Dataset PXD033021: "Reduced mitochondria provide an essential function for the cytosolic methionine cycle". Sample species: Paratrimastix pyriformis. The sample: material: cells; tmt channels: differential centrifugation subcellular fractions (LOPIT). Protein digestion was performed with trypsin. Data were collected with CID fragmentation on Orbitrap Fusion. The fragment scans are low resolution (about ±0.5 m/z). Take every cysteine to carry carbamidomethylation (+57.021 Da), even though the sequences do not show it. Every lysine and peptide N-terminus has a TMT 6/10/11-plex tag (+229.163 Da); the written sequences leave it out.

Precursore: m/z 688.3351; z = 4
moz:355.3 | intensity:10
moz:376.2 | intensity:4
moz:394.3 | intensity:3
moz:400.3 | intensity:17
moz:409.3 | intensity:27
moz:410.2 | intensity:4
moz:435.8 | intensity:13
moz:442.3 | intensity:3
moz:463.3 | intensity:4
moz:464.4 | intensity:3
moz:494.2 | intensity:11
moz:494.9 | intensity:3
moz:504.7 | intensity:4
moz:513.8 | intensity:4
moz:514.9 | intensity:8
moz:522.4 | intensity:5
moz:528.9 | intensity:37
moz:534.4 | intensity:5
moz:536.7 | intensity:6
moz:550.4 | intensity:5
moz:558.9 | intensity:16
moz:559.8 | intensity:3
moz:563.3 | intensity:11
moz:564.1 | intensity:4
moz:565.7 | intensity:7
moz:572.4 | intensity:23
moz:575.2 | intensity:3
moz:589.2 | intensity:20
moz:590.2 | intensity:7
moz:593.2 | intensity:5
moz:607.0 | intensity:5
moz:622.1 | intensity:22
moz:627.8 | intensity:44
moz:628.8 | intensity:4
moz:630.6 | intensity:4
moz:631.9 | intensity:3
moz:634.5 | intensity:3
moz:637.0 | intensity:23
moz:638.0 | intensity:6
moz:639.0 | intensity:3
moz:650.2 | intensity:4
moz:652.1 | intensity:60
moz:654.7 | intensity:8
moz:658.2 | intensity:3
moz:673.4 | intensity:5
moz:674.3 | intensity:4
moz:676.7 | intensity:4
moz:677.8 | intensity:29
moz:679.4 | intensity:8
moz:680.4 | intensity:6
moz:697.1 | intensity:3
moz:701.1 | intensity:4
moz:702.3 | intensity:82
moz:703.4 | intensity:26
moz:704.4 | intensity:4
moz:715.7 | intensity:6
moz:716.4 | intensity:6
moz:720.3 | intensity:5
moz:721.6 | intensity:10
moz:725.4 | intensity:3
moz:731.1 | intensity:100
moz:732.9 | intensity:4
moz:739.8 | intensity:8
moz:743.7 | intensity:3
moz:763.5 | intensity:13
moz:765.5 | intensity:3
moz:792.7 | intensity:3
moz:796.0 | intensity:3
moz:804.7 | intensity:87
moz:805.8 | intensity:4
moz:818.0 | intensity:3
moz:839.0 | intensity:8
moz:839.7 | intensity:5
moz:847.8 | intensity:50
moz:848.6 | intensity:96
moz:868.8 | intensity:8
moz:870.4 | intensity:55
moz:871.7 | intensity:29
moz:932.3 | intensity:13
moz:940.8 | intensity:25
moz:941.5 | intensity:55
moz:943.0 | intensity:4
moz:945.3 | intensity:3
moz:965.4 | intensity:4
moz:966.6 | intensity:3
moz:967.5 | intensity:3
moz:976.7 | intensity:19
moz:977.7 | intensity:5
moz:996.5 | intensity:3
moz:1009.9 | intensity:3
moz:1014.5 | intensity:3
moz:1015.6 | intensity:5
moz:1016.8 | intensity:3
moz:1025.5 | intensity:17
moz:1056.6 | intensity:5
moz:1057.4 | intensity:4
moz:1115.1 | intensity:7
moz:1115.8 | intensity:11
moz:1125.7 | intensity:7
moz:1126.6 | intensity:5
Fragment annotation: 400.3 -> b5++ | 409.3 -> y3 | 410.2 -> y3 isotope | 435.8 -> b6++ | 494.2 -> y9++ | 522.4 -> y4 | 528.9 -> b7++ | 558.9 -> y10++ | 572.4 -> b8++ | 589.2 -> b3 | 590.2 -> b3 isotope | 627.8 -> y16+++ | 652.1 -> y11++ | 702.3 -> b4 | 703.4 -> b4 isotope | 721.6 -> y19+++ | 731.1 -> y13++ | 804.7 -> y14++ | 847.8 -> y15++ | 870.4 -> b6 | 940.8 -> y16++ | 976.7 -> y17++ | 1056.6 -> b7 | 1057.4 -> b7 isotope
Candidate: DEDLPAWSFSAWEAEHGAIPHR
Confidence: confident
Calculated monoisotopic mass: 2749.3088 Da; Explained intensity: 55%; Backbone bonds with an ion: 12 of 21; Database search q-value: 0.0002; Species: Paratrimastix pyriformis; Neutral mass: 2749.311 Da; Residues the ladder does not order: D1-D3, S10-A11, A14-A18, P20-R22